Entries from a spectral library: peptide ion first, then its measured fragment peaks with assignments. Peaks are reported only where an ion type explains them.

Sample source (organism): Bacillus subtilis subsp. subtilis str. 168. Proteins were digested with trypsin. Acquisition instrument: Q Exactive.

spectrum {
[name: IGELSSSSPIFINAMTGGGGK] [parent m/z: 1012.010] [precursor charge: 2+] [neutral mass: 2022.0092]
Peak m/z	RA	Ion
129.102	35.3	y1-H2O+
143.118	100.0	a2+
147.113	20.5	y1+
171.113	93.2	b2+
201.123	13.8	int. LS
261.156	12.6	y3+
272.163	13.5	a3+
300.156	68.6	b3+
387.190	81.7	int. GELS
476.247	33.4	y6+
482.260	31.3	b5-H2O+
678.315	21.2	y8+
792.365	25.8	y9+
971.512	22.9	b10+
1052.521	28.9	y11+
1262.646	97.3	y13+
1349.685	26.2	y14+
1436.736	25.5	y15+
1523.753	25.5	y16+
}
Reliability: good, 90%
Also possible: IGESLSSSPIFINAMTGGGGK (speculative, 10%)